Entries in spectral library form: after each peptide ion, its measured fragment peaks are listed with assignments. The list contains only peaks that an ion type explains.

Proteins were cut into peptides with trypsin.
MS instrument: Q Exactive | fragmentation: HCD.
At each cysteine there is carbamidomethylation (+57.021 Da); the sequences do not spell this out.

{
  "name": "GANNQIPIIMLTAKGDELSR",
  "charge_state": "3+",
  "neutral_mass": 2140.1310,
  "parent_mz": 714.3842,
  "msms": [[175.119,238,"y1"],[243.109,342,"b3"],[324.228,674,"internal IPI"],[340.124,353,"b4-NH3"],[357.153,408,"b4"],[455.267,407,"internal PIIM"],[504.274,328,"y4"],[545.304,184,"y10^2"],[676.326,752,"y6"],[772.429,733,"y14^2"],[804.418,416,"y7"],[875.449,657,"y8"],[976.505,999,"y9"],[1089.593,542,"y10"],[1220.631,624,"y11"],[1333.712,290,"y12"],[1334.721,342,"y12 iso1"],[1543.847,334,"y14"]]
}
Probability correct: 0.99